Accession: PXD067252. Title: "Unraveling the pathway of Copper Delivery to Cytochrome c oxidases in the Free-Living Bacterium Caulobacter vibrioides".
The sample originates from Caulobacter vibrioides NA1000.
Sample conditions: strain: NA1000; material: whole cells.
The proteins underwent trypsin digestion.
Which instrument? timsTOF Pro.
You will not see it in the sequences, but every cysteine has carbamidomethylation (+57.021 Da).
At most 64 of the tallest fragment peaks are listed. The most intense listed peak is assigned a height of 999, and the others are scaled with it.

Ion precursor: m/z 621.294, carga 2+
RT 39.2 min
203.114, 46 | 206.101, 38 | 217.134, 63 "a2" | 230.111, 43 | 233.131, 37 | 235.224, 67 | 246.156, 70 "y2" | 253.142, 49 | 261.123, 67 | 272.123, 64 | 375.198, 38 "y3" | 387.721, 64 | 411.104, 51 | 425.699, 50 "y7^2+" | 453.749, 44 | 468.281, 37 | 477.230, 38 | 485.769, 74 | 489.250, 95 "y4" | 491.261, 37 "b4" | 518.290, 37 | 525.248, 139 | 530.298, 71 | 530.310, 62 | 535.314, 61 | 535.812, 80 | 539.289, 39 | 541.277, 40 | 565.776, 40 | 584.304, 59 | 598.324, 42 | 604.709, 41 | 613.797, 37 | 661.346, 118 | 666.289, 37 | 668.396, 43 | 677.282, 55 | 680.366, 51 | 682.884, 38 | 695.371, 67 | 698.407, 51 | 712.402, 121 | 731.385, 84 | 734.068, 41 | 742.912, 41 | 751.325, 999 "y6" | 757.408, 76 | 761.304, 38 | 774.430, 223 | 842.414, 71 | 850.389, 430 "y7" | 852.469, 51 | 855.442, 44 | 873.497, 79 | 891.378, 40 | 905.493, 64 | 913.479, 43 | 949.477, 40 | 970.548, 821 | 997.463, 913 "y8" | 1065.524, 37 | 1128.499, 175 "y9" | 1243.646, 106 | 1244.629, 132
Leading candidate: IMFVMMNEAR (99%)
PTMs: none; Intensity explained: 41%; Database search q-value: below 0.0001; Protein's organism: Caulobacter vibrioides; Residues the ladder does not order: A9-R10
Likely interfering peptide: ATVPVLMLNAGR (2+, m/z 621.35): b5 468.281, y6 661.346, b7 712.402, y7 774.430, y8 873.497, y9 970.548